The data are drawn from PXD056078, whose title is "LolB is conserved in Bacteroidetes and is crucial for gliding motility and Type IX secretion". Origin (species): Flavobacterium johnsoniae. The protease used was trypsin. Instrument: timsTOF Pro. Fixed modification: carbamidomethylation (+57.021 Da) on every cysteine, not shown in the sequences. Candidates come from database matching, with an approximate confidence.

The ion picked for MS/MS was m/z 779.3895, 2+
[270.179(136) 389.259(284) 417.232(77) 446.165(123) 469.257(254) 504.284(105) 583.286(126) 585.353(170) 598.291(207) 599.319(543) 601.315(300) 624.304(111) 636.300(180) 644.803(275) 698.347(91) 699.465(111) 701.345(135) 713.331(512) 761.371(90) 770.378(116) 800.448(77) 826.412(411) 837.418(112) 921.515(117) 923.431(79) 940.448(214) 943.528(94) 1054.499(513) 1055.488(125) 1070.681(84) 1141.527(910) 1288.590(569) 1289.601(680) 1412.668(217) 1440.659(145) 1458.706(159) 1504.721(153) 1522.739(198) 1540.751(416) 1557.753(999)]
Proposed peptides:
* VGIFSNNLDEFFR [high]
Molecular formula: C72H104N18O21; Explained intensity: 52%; Bond coverage: 10 of 12; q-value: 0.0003; From protein: Polyphosphate kinase (ppk, A0A1M5IBI1); Protein positions: 38-50; Organism: Flavobacterium johnsoniae; Peptide ends: one end was not made by the enzyme
Marked peaks:
[270.179(136) [b3] 389.259(284) [none] 417.232(77) [none] 446.165(123) [none] 469.257(254) [y3] 504.284(105) [b5] 583.286(126) [none] 585.353(170) [none] 598.291(207) [y4] 599.319(543) [none] 601.315(300) [none] 624.304(111) [none] 636.300(180) [none] 644.803(275) [y10^2] 698.347(91) [none] 699.465(111) [none] 701.345(135) [y11^2] 713.331(512) [y5] 761.371(90) [none] 770.378(116) [precursor-H2O^2] 800.448(77) [none] 826.412(411) [y6] 837.418(112) [none] 921.515(117) [none] 923.431(79) [y7-NH3] 940.448(214) [y7] 943.528(94) [none] 1054.499(513) [y8] 1055.488(125) [none] 1070.681(84) [none] 1141.527(910) [y9] 1288.590(569) [y10] 1289.601(680) [y10+i] 1412.668(217) [none] 1440.659(145) [none] 1458.706(159) [y12] 1504.721(153) [none] 1522.739(198) [none] 1540.751(416) [none] 1557.753(999) [none]]